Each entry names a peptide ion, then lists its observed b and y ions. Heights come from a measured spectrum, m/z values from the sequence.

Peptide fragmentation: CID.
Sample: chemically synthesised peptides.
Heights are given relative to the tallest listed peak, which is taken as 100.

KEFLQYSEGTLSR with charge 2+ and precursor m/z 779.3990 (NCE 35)
258.14, 7.0 "b2"; 262.15, 3.0 "y2"; 375.24, 5.0 "y3"; 405.21, 8.0 "b3"; 476.28, 4.0 "y4";
518.30, 15.0 "b4"; 520.75, 2.0 "y9^2+"; 533.30, 40.0 "y5"; 577.30, 2.0 "y10^2+"; 646.36, 14.0 "b5";
650.83, 4.0 "y11^2+"; 662.35, 18.0 "y6"; 692.34, 1.0 "b12^2+"; 715.35, 7.0 "y12^2+"; 749.38, 70.0 "y7";
809.42, 13.0 "b6"; 896.45, 6.0 "b7"; 912.44, 100.0 "y8"; 1025.49, 13.0 "b8"; 1040.50, 70.0 "y9";
1082.52, 2.0 "b9"; 1153.58, 33.0 "y10"; 1183.56, 3.0 "b10"; 1296.65, 3.0 "b11"; 1300.65, 46.0 "y11";
1383.68, 4.0 "b12"; 1429.70, 28.0 "y12"

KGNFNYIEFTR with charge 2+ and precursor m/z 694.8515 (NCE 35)
276.17, 6.0 "y2"; 300.17, 5.0 "b3"; 333.18, 2.0 "y5^2+"; 419.22, 5.0 "b7^2+"; 423.24, 58.0 "y3";
447.24, 8.0 "b4"; 545.27, 4.0 "y8^2+"; 552.28, 62.0 "y4"; 557.27, 2.0 "b9^2+"; 561.28, 8.0 "b5";
607.80, 2.0 "b10^2+"; 630.80, 4.0 "y10^2+"; 665.36, 100.0 "y5"; 724.34, 9.0 "b6"; 828.43, 64.0 "y6";
837.43, 15.0 "b7"; 942.47, 72.0 "y7"; 966.47, 31.0 "b8"; 1089.54, 32.0 "y8"; 1113.54, 8.0 "b9";
1203.58, 30.0 "y9"; 1214.58, 7.0 "b10"; 1260.60, 91.0 "y10"

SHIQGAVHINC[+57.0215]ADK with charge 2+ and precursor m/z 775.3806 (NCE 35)
225.10, 16.0 "b2"; 262.14, 3.0 "y2"; 333.18, 4.0 "y3"; 338.18, 42.0 "b3"; 347.19, 2.0 "b7^2+";
466.24, 20.0 "b4"; 478.73, 1.0 "y8^2+"; 493.21, 12.0 "y4"; 523.26, 6.0 "b5"; 529.28, 2.0 "b10^2+";
542.76, 2.0 "y10^2+"; 594.30, 27.0 "b6"; 606.79, 4.0 "y11^2+"; 607.25, 46.0 "y5"; 609.30, 6.0 "b11^2+";
644.81, 8.0 "b12^2+"; 663.34, 71.0 "y12^2+"; 693.37, 58.0 "b7"; 702.33, 61.0 "b13^2+"; 720.33, 36.0 "y6";
731.86, 19.0 "y13^2+"; 830.43, 29.0 "b8"; 857.39, 92.0 "y7"; 943.51, 44.0 "b9"; 956.46, 46.0 "y8";
1027.50, 19.0 "y9"; 1057.55, 17.0 "b10"; 1084.52, 100.0 "y10"; 1212.58, 51.0 "y11"; 1217.58, 6.0 "b11";
1288.62, 9.0 "b12"; 1325.66, 49.0 "y12"; 1403.65, 8.0 "b13"

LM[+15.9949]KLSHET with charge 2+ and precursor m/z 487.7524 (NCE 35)
249.11, 20.0 "y2"; 261.13, 8.0 "b2"; 293.65, 2.0 "y5^2+"; 357.69, 5.0 "y6^2+"; 363.70, 5.0 "b6^2+";
386.17, 6.0 "y3"; 389.22, 4.0 "b3"; 428.22, 100.0 "b7^2+"; 431.21, 16.0 "y7^2+"; 473.20, 15.0 "y4";
502.31, 3.0 "b4"; 586.28, 10.0 "y5"; 589.34, 3.0 "b5"; 714.38, 23.0 "y6"; 726.40, 9.0 "b6";
855.44, 13.0 "b7"; 861.41, 2.0 "y7"

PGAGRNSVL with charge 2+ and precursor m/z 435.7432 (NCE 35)
132.10, 6.0 "y1"; 155.08, 7.2 "b2"; 226.12, 4.8 "b3"; 231.17, 2.4 "y2"; 277.15, 9.6 "b6^2+";
320.66, 22.9 "b7^2+"; 358.71, 1.2 "y7^2+"; 370.20, 100.0 "b8^2+"; 553.28, 2.4 "b6"; 588.35, 2.4 "y5";
640.32, 7.2 "b7"; 645.37, 8.4 "y6"; 716.40, 14.5 "y7"; 739.38, 22.9 "b8"; 773.43, 20.5 "y8"

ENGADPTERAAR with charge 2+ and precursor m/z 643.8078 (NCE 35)
244.09, 2.0 "b2"; 317.19, 2.0 "y3"; 400.72, 100.0 "y7^2+"; 458.24, 1.0 "y8^2+"; 473.29, 4.0 "y4";
487.18, 3.0 "b5"; 522.27, 3.0 "y10^2+"; 556.75, 1.0 "b11^2+"; 579.29, 10.0 "y11^2+"; 602.34, 2.0 "y5";
800.44, 11.0 "y7"; 814.32, 1.0 "b8"; 1112.50, 4.0 "b11"

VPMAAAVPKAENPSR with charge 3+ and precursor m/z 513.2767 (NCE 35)
197.13, 5.9 "b2"; 359.20, 5.9 "y3"; 399.21, 5.9 "b4"; 449.74, 20.6 "y8^2+"; 470.24, 5.9 "b5";
473.25, 2.9 "y4"; 499.27, 11.8 "y9^2+"; 534.79, 20.6 "y10^2+"; 541.28, 5.9 "b6"; 570.31, 41.2 "y11^2+";
605.83, 61.7 "y12^2+"; 640.35, 5.9 "b7"; 671.35, 100.0 "y13^2+"; 673.33, 5.9 "y6"; 719.88, 44.1 "y14^2+";
898.47, 5.9 "y8"